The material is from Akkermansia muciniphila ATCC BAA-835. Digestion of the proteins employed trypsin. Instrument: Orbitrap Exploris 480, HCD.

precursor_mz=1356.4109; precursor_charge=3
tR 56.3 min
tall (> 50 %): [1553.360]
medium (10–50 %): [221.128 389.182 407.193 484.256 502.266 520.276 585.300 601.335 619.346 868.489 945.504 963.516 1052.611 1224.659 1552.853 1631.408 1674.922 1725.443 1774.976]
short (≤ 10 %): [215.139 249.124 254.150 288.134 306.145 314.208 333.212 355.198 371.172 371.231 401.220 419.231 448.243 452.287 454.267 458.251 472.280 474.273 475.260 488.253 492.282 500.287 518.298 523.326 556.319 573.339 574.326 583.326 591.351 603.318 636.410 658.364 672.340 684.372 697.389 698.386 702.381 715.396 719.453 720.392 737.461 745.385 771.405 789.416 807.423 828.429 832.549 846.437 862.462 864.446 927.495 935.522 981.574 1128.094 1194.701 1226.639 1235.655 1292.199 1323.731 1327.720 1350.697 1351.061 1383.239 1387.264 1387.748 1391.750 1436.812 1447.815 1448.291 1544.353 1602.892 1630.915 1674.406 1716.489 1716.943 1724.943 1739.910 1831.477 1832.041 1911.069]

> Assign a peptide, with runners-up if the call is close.
1. TFGTLVTSGVPILQALTITKDTAGNMIVGDAIGLIHDSVK 99%

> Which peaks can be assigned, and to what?
1553.360 -> y30 2+ isotope, 502.266 -> b5-H2O, 1552.853 -> y30 2+, 601.335 -> b6-H2O, 1052.611 -> y10, 520.276 -> b5, 407.193 -> b4, 585.300 -> y5, 619.346 -> b6, 389.182 -> b4-H2O, 945.504 -> b10-H2O, 868.489 -> y8, 1224.659 -> y12, 221.128 -> a2, 963.516 -> b10, 846.437 -> b9-H2O, 249.124 -> b2, 1323.731 -> y13, 306.145 -> b3, 864.446 -> b9, 1724.943 -> y34 2+, 702.381 -> b7-H2O, 591.351 -> a6, 492.282 -> a5, 1544.353 -> y30-NH3 2+, 698.386 -> y6, 1630.915 -> y32 2+, 720.392 -> b7, 254.150 -> GVP internal, 789.416 -> b8-H2O, 1674.406 -> y33 2+, 288.134 -> b3-H2O, 448.243 -> y4, 981.574 -> y9, 935.522 -> a10, 518.298 -> y10-NH3 2+, 1436.812 -> y14, 523.326 -> PILQA internal, 401.220 -> MIVG internal, 1226.639 -> y24-NH3 2+, 1128.094 -> y22 2+, 636.410 -> PILQAL internal, 419.231 -> FGTL internal, 215.139 -> TL internal, 452.287 -> PILQ internal, 371.231 -> GTLV internal, 333.212 -> y3, 807.423 -> b8, 314.208 -> TLV internal